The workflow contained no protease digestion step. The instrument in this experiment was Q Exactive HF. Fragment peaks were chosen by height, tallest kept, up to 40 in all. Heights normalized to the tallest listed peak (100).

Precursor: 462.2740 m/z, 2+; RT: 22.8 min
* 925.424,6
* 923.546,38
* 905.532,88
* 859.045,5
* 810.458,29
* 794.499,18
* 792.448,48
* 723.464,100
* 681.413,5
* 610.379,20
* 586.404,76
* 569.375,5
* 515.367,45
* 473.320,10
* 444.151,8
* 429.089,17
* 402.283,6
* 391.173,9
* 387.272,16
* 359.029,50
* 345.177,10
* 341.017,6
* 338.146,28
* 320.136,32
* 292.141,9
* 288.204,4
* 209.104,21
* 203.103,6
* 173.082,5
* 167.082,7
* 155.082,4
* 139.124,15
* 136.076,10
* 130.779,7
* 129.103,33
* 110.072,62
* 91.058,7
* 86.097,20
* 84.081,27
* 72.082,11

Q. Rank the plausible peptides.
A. EAHAKVRL
Reliability: 99%

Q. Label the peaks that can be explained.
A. V immonium = 72.082, K-17 immonium = 84.081, L/I immonium = 86.097, H immonium = 110.072, AH internal = 209.104, y2 = 288.204, b3-18 = 320.136, b3 = 338.146, y3 = 387.272, b4-18 = 391.173, y4 = 515.367, y5-17 = 569.375, y5 = 586.404, y6 = 723.464, b7 = 792.448, y7 = 794.499, p = 923.546

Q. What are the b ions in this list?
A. b3 and b7.

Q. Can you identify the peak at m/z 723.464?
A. Ion: y6. m/z: 723.464. Corresponds to the last 6 residues (HAKVRL), charge 1+.